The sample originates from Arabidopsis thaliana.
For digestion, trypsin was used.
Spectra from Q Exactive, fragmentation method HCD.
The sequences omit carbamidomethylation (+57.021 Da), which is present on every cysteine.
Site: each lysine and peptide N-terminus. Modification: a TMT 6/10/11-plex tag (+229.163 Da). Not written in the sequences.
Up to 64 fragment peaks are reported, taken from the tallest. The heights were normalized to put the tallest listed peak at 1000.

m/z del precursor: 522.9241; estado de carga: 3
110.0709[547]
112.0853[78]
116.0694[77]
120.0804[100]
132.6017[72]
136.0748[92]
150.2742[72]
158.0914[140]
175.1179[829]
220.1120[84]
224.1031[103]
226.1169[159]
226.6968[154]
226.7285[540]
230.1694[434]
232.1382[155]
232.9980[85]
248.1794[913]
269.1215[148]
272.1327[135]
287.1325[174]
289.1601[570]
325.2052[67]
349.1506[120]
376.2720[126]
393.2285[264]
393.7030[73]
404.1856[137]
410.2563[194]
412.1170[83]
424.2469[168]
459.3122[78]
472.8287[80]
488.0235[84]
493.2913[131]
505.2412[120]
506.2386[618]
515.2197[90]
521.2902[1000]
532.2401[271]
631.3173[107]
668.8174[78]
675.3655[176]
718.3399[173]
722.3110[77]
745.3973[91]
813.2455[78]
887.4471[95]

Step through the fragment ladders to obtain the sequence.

Neutral precursor mass: 1565.750 Da, from m/z 522.9241 at charge 3+.

y-ion ladder, read starting at the C-terminus, from H2O plus a proton (19.018):
y1 175.1179: +156.1001 = R
y2 289.1601: +114.0422 = N
y3 404.1856: +115.0255 = D
y4 532.2401: +128.0545 = Q
y5 631.3173: +99.0772 = V
y6 718.3399: +87.0226 = S
From the end of the y ladder to the whole peptide (MH+): 848.42 = a stretch of undetermined residues

b-ion ladder, read starting at the N-terminus, from a single proton (1.007):
b1 393.2285: +392.2212 = Y with the terminal +229.16
b2 521.2902: +128.0617 = Q
b4 675.3655: +154.0753 = a gap consistent with G + P

From b 675.3655, y 718.3399 and the neutral mass: 174.06 = maybe S + S

From these steps alone: YQ[154.0753 Da][174.06 Da]SVQDNR.

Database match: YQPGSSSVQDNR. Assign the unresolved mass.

PG weighs 154.074, for the gap of 154.0753.
SS weighs 174.064, for the gap of 174.06.
The whole peptide comes to 1565.764 Da, against 1565.750 measured.

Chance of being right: 99%
What each peak is: 175.12 y1, 289.16 y2, 404.19 y3, 532.24 y4, 631.32 y5, 718.34 y6, 393.23 b1, 521.29 b2, 675.37 b4, 158.09 y1-17, 272.13 y2-17, 515.22 y4-17, 493.29 a2, 226.12 QP internal, 112.09 imm. R-17, 136.07 imm. Y, 230.17 whole tag